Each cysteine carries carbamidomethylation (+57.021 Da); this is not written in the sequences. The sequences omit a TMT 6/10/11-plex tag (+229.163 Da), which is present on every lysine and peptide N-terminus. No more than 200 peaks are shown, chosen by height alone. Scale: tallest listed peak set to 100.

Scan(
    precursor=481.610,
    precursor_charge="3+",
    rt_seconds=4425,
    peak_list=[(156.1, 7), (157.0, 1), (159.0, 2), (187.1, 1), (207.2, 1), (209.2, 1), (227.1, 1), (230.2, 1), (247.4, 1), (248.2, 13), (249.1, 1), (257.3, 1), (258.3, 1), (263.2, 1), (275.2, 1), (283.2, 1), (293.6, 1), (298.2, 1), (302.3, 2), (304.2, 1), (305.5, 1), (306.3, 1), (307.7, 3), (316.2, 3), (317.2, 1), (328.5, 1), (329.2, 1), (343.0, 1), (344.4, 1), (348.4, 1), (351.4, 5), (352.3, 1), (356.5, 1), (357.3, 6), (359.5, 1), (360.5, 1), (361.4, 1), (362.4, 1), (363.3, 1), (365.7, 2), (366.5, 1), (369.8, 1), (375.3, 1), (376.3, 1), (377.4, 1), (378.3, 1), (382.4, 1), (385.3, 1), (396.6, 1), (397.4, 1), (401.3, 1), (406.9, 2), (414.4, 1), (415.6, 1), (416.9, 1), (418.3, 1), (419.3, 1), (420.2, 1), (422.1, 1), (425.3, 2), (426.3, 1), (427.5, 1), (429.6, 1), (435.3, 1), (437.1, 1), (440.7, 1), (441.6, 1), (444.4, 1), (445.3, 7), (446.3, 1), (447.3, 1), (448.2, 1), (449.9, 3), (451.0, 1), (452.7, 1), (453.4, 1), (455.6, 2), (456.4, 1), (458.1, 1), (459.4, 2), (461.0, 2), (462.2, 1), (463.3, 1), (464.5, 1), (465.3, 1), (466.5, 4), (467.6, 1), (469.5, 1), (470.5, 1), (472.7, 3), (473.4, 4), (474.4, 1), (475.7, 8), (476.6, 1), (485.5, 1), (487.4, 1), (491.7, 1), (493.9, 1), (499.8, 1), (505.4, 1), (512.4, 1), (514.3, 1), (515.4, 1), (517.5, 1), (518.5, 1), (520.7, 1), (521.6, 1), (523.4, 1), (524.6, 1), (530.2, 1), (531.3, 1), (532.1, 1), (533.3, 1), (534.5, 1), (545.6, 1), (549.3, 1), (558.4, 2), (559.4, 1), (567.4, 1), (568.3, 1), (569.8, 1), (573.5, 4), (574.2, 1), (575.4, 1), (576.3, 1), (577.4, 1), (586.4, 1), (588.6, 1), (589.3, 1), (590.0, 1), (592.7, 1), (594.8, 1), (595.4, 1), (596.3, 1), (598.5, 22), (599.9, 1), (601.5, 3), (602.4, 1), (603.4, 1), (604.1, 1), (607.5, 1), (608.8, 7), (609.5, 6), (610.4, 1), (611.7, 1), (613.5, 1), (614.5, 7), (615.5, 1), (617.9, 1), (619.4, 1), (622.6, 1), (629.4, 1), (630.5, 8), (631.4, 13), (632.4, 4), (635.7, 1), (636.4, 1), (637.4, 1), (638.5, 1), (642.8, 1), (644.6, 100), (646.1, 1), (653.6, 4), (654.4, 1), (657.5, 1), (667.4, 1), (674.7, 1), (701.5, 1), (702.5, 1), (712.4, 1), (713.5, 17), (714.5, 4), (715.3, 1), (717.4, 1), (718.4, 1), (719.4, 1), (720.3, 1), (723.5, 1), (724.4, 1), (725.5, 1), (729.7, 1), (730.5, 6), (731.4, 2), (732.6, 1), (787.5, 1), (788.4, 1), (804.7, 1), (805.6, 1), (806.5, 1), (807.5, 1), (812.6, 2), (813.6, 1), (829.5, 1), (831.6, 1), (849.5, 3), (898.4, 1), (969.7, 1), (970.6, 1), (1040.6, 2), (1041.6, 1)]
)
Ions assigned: y5 = 631.4, y5²⁺ = 316.2, y6 +V = 730.5, y6²⁺ = 365.7, b4 = 713.5, b5 +V = 812.6, b5²⁺ = 406.9, y5 iso1 = 632.4, b4 iso1 = 714.5, y6 iso1 = 731.4, b5 iso1 = 813.6
Putative peptide: QNQIVVDEIR [90%]
Modified residues: only the fixed ones | Molecular formula: C59[13C]4H108N17[15N]O20 | Cleavages seen: 2 of 9 | Taxon: Mus musculus | Residues whose order the peaks leave open: Q1-I4, V6-R10

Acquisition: Source organism: Mus musculus. The sample: strain: RAW 264.7; material: macrophage cells; extract: streptavidin enrichment of probe-crosslinked proteins. enzyme=trypsin. Precursor fragmentation: CID. Expect fragment mass errors of up to 0.5 m/z.